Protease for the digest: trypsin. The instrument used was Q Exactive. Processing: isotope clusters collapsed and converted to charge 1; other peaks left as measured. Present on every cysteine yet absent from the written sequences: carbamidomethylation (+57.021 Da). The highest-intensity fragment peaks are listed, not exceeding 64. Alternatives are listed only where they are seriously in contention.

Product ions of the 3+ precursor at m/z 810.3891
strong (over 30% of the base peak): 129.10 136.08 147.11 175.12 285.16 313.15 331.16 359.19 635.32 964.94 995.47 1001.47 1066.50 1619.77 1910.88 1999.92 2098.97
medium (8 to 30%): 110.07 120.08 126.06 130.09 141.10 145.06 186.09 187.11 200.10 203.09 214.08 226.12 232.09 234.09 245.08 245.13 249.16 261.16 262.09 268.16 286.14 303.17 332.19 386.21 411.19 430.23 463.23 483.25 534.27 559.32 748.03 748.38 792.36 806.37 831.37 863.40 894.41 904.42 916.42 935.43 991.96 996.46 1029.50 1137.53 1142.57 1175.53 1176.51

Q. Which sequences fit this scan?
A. SGSVVAPVAHSDNAAATCVTAMAGGK
P(correct): 0.99
Lower-ranked matches: n/a

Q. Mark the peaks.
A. 110.07 is imm H; 129.10 is y1-H2O; 130.09 is y1-NH3; 145.06 is b2; 147.11 is y1; 186.09 is int NA; 187.11 is y2-NH3; 203.09 is int AM; 214.08 is b3-H2O; 232.09 is b3; 234.09 is int TC-CO; 261.16 is y3; 262.09 is int TC; 268.16 is int VAP; 303.17 is a4; 313.15 is b4-H2O; 331.16 is b4; 332.19 is y4; 430.23 is b5; 463.23 is y5; 483.25 is b6-H2O; 534.27 is y6; 635.32 is y7; 831.37 is y17^2; 894.41 is y9; 916.42 is y19^2; 964.94 is y20^2; 991.96 is y21-NH3^2; 995.47 is y10; 1066.50 is y11; 1137.53 is y12; 1910.88 is y20-H2O; 1999.92 is y21; 2098.97 is y22